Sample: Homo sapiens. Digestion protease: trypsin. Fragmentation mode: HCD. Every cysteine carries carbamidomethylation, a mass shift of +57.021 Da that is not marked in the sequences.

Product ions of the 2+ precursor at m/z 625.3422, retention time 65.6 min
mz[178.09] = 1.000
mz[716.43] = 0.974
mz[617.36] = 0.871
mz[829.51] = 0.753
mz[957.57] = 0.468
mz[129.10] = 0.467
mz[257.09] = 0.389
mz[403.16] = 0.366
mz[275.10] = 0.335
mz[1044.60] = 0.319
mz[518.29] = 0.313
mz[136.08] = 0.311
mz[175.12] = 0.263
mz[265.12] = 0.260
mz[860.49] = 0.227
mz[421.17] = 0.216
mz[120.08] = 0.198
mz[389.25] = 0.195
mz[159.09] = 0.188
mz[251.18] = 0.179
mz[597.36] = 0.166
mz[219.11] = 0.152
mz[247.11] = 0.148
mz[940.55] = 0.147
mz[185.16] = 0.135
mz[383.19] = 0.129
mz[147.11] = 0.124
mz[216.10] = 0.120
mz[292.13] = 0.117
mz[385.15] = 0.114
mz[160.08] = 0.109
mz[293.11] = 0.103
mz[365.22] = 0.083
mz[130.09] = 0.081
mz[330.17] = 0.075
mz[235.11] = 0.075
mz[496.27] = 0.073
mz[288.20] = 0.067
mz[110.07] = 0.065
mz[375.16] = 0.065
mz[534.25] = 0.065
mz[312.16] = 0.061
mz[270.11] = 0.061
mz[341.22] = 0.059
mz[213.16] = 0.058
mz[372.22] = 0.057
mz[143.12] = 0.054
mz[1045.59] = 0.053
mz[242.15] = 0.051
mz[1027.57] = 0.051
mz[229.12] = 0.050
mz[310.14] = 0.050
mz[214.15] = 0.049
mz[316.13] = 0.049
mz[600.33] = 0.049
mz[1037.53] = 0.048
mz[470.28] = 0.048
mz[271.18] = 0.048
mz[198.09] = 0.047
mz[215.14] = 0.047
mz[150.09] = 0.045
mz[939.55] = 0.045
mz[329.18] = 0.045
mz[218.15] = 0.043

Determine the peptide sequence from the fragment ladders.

The precursor's neutral mass is 1248.670 Da, given m/z 625.3422 and charge 2+.

The y-ion series, read from the C-terminus, with a start of 19.018 (water plus a proton):
y1 175.12: +156.10 = R
y2 288.20: +113.08 = L/I
y3 389.25: +101.05 = T
y4 518.29: +129.04 = E
y5 617.36: +99.07 = V
y6 716.43: +99.07 = V
y7 829.51: +113.08 = L/I
y8 957.57: +128.06 = Q
y9 1044.60: +87.03 = S
Difference between MH+ and the last y ion: 205.08 = Y with the terminal +42.01

The b ladder begins at 1.007 (a proton) and is read from the N-terminus:
b2 293.11: +292.10 = a gap that fits E + Y (order open)
b3 421.17: +128.06 = Q
b4 534.25: +113.08 = L/I

Peptide match (ac)-YSQLVVETIR; calc. mass 1248.671 Da. These steps cannot tell L from I.

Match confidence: 99%
Peak labels:
ion	m/z
y1+	175.12
y2+	288.20
y3+	389.25
y4+	518.29
y5+	617.36
y6+	716.43
y7+	829.51
y8+	957.57
y9+	1044.60
b2+	293.11
b3+	421.17
b4+	534.25
y2-NH3+	271.18
y3-NH3+	372.22
y5-NH3+	600.33
y8-NH3+	940.55
y8-H2O++	470.28
y9-NH3+	1027.57
b2-H2O+	275.10
b3-H2O+	403.16
a1+	178.09
a2+	265.12
int. LV-CO	185.16
int. SQ-H2O	198.09
int. LV	213.16
int. QL-CO	214.15
int. TI	215.14
int. SQ	216.10
int. VE	229.12
int. QL	242.15
int. VET-H2O	312.16
int. SQL	329.18
int. VET	330.17
int. QLV	341.22
immonium Y	136.08